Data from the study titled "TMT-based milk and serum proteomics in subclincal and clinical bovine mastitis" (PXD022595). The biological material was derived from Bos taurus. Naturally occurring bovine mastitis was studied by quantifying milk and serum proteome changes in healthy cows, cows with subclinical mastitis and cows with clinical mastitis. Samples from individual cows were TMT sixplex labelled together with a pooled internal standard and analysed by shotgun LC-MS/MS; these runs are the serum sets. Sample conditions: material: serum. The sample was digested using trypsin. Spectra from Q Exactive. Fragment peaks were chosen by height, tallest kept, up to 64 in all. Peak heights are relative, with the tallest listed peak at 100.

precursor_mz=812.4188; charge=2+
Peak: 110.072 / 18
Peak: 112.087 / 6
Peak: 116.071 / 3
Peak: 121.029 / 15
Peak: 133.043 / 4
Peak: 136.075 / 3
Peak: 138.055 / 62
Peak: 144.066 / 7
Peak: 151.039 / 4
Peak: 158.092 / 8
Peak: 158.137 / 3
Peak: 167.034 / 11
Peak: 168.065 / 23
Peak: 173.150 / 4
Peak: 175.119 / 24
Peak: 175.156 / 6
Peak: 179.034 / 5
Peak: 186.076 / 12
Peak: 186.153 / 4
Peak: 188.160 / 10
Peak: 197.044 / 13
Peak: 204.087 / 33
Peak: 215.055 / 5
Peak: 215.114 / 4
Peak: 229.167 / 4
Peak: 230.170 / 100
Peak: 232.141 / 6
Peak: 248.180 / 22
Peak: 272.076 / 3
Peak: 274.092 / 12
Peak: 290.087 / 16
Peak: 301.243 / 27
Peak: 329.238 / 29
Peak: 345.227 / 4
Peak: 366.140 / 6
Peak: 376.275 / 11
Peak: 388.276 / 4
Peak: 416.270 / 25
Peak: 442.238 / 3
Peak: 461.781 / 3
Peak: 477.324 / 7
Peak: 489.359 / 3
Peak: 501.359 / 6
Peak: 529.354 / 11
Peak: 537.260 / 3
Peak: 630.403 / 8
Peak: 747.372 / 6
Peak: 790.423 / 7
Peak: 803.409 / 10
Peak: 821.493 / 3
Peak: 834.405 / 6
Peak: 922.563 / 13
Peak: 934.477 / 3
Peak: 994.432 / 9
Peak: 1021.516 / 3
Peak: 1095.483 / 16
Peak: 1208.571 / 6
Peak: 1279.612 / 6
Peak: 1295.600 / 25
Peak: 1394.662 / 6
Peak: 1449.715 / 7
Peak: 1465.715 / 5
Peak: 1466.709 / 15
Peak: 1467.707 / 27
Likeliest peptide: [+229.1629]-VSITC[+57.0215]SGSSGNIGR
Estimated confidence: 99%
Modified residues: a TMT 6/10/11-plex tag on the N-terminus and carbamidomethylation on C5; Chemical formula: C62[13C]4H115N20[15N]O24S; Precursor mass error: -1.1 ppm; Share of listed intensity explained: 47%; Protein match: Ig lamda chain variable region (A0A6B9SDW4); Species: Bos taurus; Observed mass: 1622.823 Da; Order not shown by the fragments: S9-N11
Peak annotations: 112.09 (R-NH3 immonium), 133.04 (C(cam) immonium), 158.09 (y1-NH3), 175.12 (y1), 215.11 (y2-NH3), 230.17 (intact tag), 232.14 (y2), 301.24 (a1), 329.24 (b1), 345.23 (y3), 388.28 (a2), 416.27 (b2), 442.24 (y4-NH3), 501.36 (a3), 529.35 (b3), 630.40 (b4), 747.37 (y8), 803.41 (parent-H2O^2), 834.41 (y9), 934.48 (b7), 994.43 (y10), 1021.52 (b8), 1095.48 (y11), 1208.57 (y12), 1279.61 (b11), 1295.60 (y13), 1449.72 (b13)